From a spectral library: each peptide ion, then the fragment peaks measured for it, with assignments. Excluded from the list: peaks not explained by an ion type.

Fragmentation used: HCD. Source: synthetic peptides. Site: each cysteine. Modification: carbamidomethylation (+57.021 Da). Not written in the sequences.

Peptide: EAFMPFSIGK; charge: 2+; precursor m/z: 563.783
104.053, 54 = immonium M
120.081, 366 = immonium F
129.102, 41 = y1-H2O
130.086, 24 = y1-NH3
147.112, 43 = y1
173.091, 153 = a2
183.076, 94 = b2-H2O
186.123, 24 = y2-H2O
201.087, 188 = b2
204.134, 161 = y2
217.133, 62 = int. PF-CO
245.127, 41 = int. PF
314.149, 86 = int. PFS-H2O
317.215, 58 = y3
324.689, 121 = y6 2+
330.144, 242 = b3-H2O
332.160, 115 = int. PFS
348.154, 107 = b3
390.210, 24 = y7 2+
404.249, 132 = y4
463.203, 23 = int. MPFS
551.317, 92 = y5
630.365, 55 = y6-H2O
648.370, 1000 = y6
779.411, 152 = y7
926.479, 104 = y8
Probability correct: 0.99

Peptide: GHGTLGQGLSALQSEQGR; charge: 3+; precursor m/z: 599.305
232.140, 126 = y2
242.148, 95 = int. LQ
343.665, 119 = y6-H2O 2+
352.669, 115 = y6 2+
354.675, 121 = b8 2+
360.199, 191 = y3
400.208, 82 = y7-H2O 2+
411.214, 114 = b9 2+
445.725, 265 = b10-H2O 2+
454.735, 121 = b10 2+
466.240, 108 = b5
481.246, 235 = b11-H2O 2+
489.235, 209 = y4
490.250, 176 = b11 2+
576.271, 970 = y5
651.319, 154 = b7
686.323, 120 = y6-H2O
687.309, 177 = y6-NH3
704.330, 1000 = y6
708.343, 447 = b8
817.417, 479 = y7
821.422, 200 = b9
888.452, 285 = y8
890.445, 109 = b10-H2O
908.454, 121 = b10
961.483, 105 = b11-H2O
975.485, 506 = y9
979.496, 412 = b11
1092.582, 112 = b12
Probability correct: 0.99

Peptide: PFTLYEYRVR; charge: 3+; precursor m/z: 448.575
120.081, 23 = immonium F
136.076, 13 = immonium Y
175.119, 28 = y1
217.133, 234 = a2
245.128, 86 = b2
297.179, 142 = y4 2+
346.176, 21 = b3
361.699, 10 = y5 2+
442.571, 206 = precursor-H2O 3+
499.774, 118 = y7 2+
541.292, 14 = y8-H2O 2+
550.298, 1000 = y8 2+
576.326, 12 = y4-NH3
614.827, 90 = y9-H2O 2+
623.832, 884 = y9 2+
705.366, 11 = y5-NH3
868.429, 16 = y6-NH3
885.458, 11 = y6
Probability correct: 0.99

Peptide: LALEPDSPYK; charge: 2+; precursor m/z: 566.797
136.075, 14 = immonium Y
147.113, 26 = y1
157.133, 319 = a2
185.128, 425 = b2
215.139, 133 = int. LE-CO
233.127, 16 = int. PY-CO
243.133, 185 = int. LE
261.123, 20 = int. PY
298.212, 126 = b3
300.118, 27 = int. PDS
310.175, 22 = y2
314.171, 61 = int. ALE
353.673, 142 = y6 2+
389.220, 12 = y3-H2O
399.258, 31 = a4
407.228, 171 = y3
427.253, 39 = b4
476.246, 25 = y4-H2O
494.260, 221 = y4
560.238, 28 = int. PDSPY
609.287, 37 = y5
688.328, 53 = y6-H2O
706.339, 1000 = y6
817.371, 136 = y7-H2O
835.382, 223 = y7
930.449, 16 = y8-H2O
948.465, 368 = y8
1019.502, 158 = y9
Probability correct: 0.99